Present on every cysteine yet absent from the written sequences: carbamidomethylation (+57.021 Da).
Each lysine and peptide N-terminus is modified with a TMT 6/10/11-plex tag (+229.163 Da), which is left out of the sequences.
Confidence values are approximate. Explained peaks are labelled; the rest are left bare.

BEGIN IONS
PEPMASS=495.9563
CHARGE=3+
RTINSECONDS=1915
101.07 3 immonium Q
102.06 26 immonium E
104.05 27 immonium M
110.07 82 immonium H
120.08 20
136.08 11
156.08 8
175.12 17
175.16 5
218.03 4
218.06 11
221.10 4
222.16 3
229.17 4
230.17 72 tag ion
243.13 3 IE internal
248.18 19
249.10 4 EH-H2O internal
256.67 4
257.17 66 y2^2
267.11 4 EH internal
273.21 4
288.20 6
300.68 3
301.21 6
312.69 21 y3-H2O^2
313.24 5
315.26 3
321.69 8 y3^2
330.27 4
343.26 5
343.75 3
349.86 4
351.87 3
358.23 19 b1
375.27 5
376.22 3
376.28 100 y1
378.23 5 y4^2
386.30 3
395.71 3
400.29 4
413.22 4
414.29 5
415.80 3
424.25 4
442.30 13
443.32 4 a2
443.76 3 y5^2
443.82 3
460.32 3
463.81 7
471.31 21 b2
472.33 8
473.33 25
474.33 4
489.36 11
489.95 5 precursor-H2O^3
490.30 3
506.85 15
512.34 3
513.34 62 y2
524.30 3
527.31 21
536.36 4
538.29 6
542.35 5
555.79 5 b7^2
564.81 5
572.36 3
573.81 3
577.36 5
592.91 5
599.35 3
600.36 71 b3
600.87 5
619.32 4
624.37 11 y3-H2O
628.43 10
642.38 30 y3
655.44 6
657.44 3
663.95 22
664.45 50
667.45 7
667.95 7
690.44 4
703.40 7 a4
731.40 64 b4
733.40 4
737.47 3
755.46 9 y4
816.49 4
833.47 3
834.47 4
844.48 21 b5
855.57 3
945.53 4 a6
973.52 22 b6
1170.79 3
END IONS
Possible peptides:
1) QIEMLEHK - 99%
Error: +3.0 ppm; Intensity explained: 61%; Protein match: IQ motif and SEC7 domain-containing protein 3 (Iqsec3, Q76M68); Neutral mass: 1484.847 Da; Stretches of unproven order: none

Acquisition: Material from Rattus norvegicus was analysed. Conditions of this sample: material: adenohypophysis; multiplexed conditions: negative control and GnRH (gonadorelin) treated. Proteins were subjected to digestion with trypsin. Instrument: Q Exactive HF (fragmentation by HCD).